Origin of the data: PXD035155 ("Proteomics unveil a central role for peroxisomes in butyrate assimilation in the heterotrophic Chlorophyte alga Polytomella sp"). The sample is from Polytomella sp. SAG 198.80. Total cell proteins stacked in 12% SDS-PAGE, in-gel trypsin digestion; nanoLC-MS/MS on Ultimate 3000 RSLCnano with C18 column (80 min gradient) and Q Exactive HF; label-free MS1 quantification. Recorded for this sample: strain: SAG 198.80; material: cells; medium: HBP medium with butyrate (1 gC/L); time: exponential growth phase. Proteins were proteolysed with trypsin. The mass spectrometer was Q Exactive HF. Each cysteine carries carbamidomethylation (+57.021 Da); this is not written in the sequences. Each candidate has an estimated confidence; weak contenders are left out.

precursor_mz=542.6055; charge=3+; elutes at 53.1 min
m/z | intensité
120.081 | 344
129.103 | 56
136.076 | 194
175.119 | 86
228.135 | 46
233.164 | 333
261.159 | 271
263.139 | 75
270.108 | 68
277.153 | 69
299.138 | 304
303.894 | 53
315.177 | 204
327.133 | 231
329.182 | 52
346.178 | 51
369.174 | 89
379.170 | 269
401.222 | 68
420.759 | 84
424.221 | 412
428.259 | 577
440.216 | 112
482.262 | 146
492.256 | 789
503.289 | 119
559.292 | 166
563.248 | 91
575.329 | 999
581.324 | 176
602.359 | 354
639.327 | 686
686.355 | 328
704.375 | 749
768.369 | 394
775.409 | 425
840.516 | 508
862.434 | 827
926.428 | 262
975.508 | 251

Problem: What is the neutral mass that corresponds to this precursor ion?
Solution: It is 1624.795 Da, since (m/z − 1.00728) × 3 gives that value.

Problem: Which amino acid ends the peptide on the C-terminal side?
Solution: Arginine, R.

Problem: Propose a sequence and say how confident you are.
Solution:
- FIYYLSAEFLM[Oxidation]GR: 99%

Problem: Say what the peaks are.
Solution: 175.12 y1 +R | 379.17 y3 +M[Oxidation]G | 492.26 y4 +L | 639.33 y5 +F | 768.37 y6 +E | 926.43 y8 +SA | 261.16 b2 +FI | 424.22 b3 +Y | 315.18 y3-CH4SO | 428.26 y4-CH4SO | 575.33 y5-CH4SO | 775.41 y7-CH4SO | 862.43 y8-CH4SO | 233.16 a2 | 440.22 internal IYY | 120.08 imm(F) | 136.08 imm(Y)

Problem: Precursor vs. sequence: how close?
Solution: The computed m/z is 542.6059; the error is therefore -0.8 ppm.